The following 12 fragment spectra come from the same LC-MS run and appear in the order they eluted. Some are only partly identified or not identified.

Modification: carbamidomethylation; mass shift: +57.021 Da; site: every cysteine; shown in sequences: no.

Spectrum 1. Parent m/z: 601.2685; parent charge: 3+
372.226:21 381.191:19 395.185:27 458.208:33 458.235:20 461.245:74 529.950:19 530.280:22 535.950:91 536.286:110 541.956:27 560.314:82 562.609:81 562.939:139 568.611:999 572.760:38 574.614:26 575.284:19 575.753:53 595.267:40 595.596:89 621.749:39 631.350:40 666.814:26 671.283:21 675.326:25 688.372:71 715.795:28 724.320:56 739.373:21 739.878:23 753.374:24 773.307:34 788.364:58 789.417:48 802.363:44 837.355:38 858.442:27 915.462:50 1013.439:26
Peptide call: no reliable match

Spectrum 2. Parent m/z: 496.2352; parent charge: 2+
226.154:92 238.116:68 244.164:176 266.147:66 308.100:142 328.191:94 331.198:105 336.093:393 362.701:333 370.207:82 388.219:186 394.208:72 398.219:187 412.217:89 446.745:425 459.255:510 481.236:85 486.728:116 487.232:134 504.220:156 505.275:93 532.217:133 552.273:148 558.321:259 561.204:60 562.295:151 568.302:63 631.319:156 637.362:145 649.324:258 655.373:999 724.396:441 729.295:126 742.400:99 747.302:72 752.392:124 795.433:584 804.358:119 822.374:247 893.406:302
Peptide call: unidentified

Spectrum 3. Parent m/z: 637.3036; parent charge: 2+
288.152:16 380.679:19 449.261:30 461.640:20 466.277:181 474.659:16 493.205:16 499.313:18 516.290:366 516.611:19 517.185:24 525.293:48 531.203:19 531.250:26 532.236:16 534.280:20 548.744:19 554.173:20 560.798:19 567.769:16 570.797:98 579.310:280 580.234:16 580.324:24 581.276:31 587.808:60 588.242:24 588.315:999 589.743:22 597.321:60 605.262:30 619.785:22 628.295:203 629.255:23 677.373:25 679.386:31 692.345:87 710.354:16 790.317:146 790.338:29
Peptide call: unassigned

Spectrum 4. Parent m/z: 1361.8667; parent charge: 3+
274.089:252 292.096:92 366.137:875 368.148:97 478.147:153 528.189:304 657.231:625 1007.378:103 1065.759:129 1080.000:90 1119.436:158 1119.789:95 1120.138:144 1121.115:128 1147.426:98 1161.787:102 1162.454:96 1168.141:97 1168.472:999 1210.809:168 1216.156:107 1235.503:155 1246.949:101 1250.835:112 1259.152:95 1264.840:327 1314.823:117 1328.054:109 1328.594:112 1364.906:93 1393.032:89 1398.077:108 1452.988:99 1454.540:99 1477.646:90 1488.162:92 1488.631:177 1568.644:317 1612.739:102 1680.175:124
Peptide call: not identified

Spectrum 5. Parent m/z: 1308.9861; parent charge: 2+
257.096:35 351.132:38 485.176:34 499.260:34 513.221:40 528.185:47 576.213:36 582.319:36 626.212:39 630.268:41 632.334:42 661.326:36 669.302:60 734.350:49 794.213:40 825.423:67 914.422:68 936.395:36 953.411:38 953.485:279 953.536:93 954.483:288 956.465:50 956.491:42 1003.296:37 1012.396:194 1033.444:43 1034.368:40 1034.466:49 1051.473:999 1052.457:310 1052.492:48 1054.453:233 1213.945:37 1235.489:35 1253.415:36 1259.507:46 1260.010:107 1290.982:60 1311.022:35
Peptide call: no reliable match

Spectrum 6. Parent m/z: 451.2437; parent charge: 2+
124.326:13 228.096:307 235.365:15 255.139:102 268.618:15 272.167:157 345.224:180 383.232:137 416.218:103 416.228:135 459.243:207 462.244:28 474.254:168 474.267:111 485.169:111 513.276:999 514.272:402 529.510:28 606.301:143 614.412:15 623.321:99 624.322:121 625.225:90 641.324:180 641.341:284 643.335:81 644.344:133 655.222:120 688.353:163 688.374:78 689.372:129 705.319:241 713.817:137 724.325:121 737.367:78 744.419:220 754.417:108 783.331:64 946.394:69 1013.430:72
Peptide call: FLQPGSPR
Conf.: fairly confident, 95%
Matched intensity: 32%
Fragment matches: y2 = 272.167, y4 = 416.228, y5 = 513.276, y6-H2O = 623.321, y6-NH3 = 624.322, y6 = 641.341, y7 = 754.417

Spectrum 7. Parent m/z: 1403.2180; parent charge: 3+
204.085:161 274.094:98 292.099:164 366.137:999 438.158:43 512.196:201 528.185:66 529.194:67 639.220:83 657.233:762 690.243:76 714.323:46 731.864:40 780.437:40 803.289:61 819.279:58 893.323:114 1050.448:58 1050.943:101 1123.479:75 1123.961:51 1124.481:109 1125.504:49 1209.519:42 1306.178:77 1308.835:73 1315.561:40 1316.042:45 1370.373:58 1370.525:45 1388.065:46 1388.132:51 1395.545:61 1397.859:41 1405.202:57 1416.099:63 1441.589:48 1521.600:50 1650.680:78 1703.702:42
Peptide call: none found

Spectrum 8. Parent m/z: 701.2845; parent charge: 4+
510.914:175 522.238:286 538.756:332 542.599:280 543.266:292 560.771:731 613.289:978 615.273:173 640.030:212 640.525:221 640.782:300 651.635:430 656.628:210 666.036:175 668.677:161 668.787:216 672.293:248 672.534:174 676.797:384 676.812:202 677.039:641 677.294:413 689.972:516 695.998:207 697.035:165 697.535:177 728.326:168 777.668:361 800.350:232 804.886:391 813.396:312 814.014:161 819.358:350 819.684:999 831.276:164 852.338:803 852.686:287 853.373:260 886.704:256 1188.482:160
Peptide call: unknown

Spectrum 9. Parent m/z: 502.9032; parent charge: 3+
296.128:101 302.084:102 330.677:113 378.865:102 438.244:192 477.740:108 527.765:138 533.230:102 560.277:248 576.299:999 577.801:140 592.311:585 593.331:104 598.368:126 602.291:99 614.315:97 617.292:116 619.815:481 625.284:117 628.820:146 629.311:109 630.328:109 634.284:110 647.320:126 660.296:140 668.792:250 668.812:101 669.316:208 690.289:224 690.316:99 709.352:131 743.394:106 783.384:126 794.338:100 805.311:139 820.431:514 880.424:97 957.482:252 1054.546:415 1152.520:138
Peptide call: unidentified

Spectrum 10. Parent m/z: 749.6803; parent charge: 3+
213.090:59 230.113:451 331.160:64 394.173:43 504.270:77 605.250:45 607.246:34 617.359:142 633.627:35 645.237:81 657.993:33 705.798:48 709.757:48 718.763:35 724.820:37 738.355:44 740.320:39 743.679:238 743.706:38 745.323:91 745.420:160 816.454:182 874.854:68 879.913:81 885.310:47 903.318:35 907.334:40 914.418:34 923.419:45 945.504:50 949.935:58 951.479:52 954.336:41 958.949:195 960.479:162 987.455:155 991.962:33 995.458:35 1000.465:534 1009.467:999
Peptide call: unassigned

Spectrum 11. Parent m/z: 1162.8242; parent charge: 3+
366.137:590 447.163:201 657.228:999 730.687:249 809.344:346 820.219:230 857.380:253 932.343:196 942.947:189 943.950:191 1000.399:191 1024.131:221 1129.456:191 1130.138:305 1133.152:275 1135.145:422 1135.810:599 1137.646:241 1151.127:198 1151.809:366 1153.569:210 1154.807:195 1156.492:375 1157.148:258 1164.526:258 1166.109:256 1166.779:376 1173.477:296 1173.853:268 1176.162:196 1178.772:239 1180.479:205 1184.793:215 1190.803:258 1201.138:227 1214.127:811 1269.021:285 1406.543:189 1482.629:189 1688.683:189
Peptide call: unknown

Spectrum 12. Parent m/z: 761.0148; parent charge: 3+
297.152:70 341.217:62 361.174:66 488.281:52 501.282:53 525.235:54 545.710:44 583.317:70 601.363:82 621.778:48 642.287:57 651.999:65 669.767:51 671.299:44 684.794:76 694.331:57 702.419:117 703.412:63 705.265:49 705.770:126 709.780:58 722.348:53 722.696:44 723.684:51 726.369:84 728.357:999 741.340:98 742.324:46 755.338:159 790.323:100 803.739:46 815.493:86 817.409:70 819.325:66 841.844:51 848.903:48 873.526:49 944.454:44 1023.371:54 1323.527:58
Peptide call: unknown

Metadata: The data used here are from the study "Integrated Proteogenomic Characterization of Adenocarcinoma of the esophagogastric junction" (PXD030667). In terms of species, the sample is from Homo sapiens. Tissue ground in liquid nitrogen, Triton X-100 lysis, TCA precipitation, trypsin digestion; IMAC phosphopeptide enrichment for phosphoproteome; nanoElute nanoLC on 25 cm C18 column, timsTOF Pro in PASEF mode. The proteins were cleaved with trypsin.